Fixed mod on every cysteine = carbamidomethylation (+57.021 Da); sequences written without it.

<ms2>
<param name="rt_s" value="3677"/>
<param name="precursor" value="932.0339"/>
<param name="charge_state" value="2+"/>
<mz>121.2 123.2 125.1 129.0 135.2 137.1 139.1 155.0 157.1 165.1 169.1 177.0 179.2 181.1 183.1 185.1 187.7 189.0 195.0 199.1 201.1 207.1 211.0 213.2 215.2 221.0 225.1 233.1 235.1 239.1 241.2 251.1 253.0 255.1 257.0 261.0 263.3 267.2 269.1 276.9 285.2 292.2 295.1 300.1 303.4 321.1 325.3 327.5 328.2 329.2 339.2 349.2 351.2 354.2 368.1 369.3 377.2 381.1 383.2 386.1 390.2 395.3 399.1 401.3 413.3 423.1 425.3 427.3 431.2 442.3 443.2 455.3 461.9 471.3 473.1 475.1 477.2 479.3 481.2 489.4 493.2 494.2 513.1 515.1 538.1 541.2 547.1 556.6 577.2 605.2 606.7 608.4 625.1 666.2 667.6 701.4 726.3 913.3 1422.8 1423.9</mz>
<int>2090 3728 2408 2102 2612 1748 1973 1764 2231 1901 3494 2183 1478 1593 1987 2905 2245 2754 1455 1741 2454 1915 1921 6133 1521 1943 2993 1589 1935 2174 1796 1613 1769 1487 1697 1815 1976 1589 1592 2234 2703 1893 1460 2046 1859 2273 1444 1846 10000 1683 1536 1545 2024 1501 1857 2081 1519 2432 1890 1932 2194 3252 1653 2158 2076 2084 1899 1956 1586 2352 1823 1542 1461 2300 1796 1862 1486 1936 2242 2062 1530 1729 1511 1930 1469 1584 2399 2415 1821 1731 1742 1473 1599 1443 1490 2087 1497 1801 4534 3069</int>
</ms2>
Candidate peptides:
1. VLDIPYLLSIQLNSFK	0.90
PTMs: none
Molecular formula: C89H143N19O24
Explained intensity: 19%
Protein: DNA-directed RNA polymerase subunit beta (rpoB, P57146)
Protein positions: 21-36
Peak assignments: 185.1 a2; 213.2 b2; 300.1 a3; 328.2 b3; 381.1 y3; 413.3 a4; 477.2 y4-H2O; 538.1 b5; 608.4 y5; 701.4 b6; 1422.8 y12; 1423.9 y12 isotope

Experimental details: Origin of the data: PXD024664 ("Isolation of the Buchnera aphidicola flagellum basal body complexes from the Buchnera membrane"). In terms of species, the sample is from Buchnera aphidicola str. APS (Acyrthosiphon pisum). Tests a procedure to isolate flagellum basal body complexes from the membrane of the aphid endosymbiont Buchnera aphidicola. Samples were taken at five successive purification steps (lysate, pH 10, first spin, third spin, final pellet) and analysed by proteomics to follow the enrichment of flagellum-related proteins. Sample conditions: strain: APS (symbiont of Acyrthosiphon pisum); material: Buchnera cells isolated from pea aphids; host: Acyrthosiphon pisum line LSR1, 4th instar. Enzymatic digestion was performed using trypsin. The measurements were made on Orbitrap Fusion. Fragment tolerance: 0.5 m/z.